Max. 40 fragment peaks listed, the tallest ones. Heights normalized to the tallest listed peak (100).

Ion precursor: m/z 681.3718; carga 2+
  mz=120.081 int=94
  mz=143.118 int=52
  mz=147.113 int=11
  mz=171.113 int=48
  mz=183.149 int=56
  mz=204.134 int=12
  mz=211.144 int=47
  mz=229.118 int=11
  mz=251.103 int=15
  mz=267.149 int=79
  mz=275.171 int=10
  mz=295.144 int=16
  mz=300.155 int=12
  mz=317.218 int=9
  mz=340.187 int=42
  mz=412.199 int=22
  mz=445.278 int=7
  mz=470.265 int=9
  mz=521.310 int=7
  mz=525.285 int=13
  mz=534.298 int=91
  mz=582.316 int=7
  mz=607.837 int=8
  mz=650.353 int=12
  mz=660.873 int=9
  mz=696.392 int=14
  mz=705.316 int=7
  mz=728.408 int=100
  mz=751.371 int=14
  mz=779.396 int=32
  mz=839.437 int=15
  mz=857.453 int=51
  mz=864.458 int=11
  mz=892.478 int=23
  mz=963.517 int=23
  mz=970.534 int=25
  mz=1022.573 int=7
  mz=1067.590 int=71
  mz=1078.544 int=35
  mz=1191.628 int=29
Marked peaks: y1 +K 147.113 | y2 +Q 275.171 | y4 +FV 521.310 | y5 +E 650.353 | y6 +E 779.396 | y7 +I 892.478 | y8 +A 963.517 | y9 +D 1078.544 | y10 +L 1191.628 | b2 +AV 171.113 | b5 +LDA 470.265 | a2 143.118 | internal LDA 300.155 | immonium F 120.081
Top candidate: AVLDAIEEFVQK [almost certain, 99%]
Elemental formula: C62H100N14O20
Monoisotopic mass: 1360.7238 Da
Error: +3.8 ppm
Intensity explained: 34%
Bond coverage: 9 of 11
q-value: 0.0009
Order not fixed by the main ion series: A1-V2, F9-V10
Apparently also in the isolation window: FFPLEPWQIGK (2+, m/z 681.37): y2 204.134 | b2 295.144 | y3 317.218 | y4 445.278 | y6 728.408 | y7 857.453 | y8 970.534 | y9 1067.590

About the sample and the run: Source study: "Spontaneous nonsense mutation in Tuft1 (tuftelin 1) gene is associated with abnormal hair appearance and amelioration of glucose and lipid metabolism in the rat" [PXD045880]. The sample analysed here came from Rattus norvegicus. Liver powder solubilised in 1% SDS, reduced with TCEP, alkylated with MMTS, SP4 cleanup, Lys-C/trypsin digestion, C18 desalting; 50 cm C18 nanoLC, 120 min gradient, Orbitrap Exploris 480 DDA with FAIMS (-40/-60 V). The sample: strain: BXH6 recombinant inbred; material: liver; genotype: wild type. The protease here was trypsin. The fragmentation method was HCD, and the measurements were made on Orbitrap Exploris 480.